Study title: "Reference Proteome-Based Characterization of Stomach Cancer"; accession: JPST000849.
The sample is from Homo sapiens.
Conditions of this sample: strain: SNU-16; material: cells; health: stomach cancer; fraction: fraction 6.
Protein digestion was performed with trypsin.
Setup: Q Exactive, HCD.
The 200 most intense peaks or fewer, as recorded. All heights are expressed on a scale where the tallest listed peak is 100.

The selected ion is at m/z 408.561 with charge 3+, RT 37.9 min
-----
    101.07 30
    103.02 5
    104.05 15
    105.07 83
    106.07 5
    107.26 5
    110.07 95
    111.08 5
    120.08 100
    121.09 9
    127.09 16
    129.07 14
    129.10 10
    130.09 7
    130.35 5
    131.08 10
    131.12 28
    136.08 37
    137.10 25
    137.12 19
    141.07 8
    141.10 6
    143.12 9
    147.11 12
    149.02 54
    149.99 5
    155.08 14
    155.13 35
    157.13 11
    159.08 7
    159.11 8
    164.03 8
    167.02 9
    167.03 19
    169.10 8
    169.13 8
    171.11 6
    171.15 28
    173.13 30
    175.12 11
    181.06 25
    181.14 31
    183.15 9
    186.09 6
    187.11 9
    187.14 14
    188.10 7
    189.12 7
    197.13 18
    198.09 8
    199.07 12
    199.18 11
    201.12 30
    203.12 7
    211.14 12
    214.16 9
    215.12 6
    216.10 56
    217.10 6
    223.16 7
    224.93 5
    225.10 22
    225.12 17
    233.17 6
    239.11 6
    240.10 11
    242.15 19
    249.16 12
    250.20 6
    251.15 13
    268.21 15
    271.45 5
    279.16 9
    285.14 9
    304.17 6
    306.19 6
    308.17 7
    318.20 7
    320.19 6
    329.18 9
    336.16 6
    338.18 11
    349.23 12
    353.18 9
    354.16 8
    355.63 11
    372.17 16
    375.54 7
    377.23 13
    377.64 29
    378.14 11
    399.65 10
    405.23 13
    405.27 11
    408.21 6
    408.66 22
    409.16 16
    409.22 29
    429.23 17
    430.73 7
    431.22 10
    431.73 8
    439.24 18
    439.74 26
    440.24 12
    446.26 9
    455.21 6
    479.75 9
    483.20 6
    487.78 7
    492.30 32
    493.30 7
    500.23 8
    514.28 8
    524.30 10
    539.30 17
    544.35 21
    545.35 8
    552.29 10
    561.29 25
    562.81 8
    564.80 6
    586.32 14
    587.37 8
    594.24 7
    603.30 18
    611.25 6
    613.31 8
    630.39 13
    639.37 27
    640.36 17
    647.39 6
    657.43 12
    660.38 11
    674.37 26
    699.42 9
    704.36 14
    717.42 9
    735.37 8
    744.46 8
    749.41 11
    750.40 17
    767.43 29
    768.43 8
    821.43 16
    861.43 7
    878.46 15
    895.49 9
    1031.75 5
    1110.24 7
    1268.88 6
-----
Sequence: SQLQQFSHIK(+8.01)
Est. probability: 0.99
Next best: none found
PTMs: a heavy SILAC label on K10; Formula: C48[13C]6H86N14[15N]2O16; Calculated mass: 1222.6550 Da; Bond coverage: 8 of 9; Organism: Homo sapiens
Peak labels:
ion	m/z
imm. Q	101.07
imm. H	110.07
imm. H isotope	111.08
imm. F	120.08
imm. F isotope	121.09
y(1)-18	137.12
y(1)	155.13
a(2)	188.10
b(2)-18	198.09
b(2)-17	199.07
b(2)	216.10
b(2) isotope	217.10
y(2)-18	250.20
y(2)	268.21
y(5)(2+)	320.19
b(3)	329.18
internal SHI	338.18
internal FSH-18	354.16
internal FSH	372.17
y(3)	405.27
y(7)-18(2+)	439.24
y(7)-17(2+)	439.74
y(7)-17(2+) isotope	440.24
y(4)	492.30
y(4) isotope	493.30
internal QFSH	500.23
y(5)	639.37
y(6)-18	749.41
y(6)-17	750.40
y(6)	767.43
y(6) isotope	768.43
y(7)-17	878.46
y(7)	895.49